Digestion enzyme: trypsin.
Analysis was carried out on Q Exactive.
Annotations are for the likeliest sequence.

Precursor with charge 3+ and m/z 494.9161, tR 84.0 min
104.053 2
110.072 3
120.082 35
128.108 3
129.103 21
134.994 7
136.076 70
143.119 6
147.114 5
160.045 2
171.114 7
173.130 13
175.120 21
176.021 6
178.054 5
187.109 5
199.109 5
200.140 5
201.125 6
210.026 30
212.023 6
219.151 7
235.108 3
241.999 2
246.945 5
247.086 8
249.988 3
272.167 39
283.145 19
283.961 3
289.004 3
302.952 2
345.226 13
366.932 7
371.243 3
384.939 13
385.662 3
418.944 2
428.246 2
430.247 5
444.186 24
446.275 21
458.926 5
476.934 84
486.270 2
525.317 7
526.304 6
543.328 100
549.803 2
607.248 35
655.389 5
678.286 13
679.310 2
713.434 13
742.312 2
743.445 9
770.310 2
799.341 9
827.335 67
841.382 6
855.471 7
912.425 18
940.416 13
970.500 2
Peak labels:
| m/z | ion |
|---|---|
| 175.12 | y1 |
| 345.23 | y3 |
| 446.28 | y4 |
| 543.33 | y5 |
| 272.17 | y5 2+ |
| 713.43 | y7 |
| 444.19 | b4 |
| 607.25 | b5 |
| 770.31 | b6 |
| 385.66 | b6 2+ |
| 827.34 | b7 |
| 940.42 | b8 |
| 525.32 | y5-H2O |
| 526.30 | y5-NH3 |
| 799.34 | a7 |
| 912.43 | a8 |
| 143.12 | int. GL-CO |
| 171.11 | int. GL |
| 199.11 | int. PT |
| 136.08 | immonium Y |
Call: RGDDYYGLPTAVR
Conf.: 0.99
PTMs: none
Formula: C65H99N19O21
Explained intensity: 56%
Bonds covered: 8 of 12